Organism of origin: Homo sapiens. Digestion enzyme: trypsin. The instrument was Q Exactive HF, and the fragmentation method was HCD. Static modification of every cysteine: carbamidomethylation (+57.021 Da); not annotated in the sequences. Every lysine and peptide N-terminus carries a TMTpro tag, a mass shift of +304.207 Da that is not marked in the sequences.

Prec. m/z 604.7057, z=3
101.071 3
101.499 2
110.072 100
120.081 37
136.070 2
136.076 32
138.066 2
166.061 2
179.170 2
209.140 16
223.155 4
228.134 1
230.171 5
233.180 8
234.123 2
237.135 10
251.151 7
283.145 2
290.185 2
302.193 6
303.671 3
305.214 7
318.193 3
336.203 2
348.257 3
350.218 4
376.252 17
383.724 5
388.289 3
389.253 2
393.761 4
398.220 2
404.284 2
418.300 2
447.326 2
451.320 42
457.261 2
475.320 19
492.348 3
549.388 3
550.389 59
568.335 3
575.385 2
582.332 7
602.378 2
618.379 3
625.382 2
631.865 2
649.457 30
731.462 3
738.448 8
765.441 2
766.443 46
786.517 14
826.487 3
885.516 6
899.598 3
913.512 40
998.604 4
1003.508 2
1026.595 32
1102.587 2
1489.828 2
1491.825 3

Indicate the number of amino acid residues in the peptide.
Residue count: 10.

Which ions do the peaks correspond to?
110.072 (Imm-H) | 550.389 (y2) | 766.443 (b4) | 451.320 (y1) | 913.512 (b5) | 120.081 (Imm-F) | 136.076 (Imm-Y) | 1026.595 (b6) | 649.457 (y3) | 475.320 (b2) | 376.252 (b1) | 209.140 (internal HV-CO) | 786.517 (y4) | 237.135 (internal HV) | 738.448 (a4) | 305.214 (tag ion) | 582.332 (b7(2+)) | 251.151 (internal LH) | 885.516 (a5) | 223.155 (internal LH-CO) | 350.218 (internal LHV) | 998.604 (a6) | 393.761 (y4(2+)) | 899.598 (y5) | 101.071 (Imm-Q) | 348.257 (a1) | 631.865 (b8(2+)) | 447.326 (a2) | 336.203 (internal HVV) | 398.220 (internal FLH) | 575.385 (a3) | 228.134 (internal VQ)

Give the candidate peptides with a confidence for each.
AVQYFLHVVK
ID confidence: secure, 99%

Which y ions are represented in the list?
y1, y2, y3, y4 and y5.

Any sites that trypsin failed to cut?
No missed sites.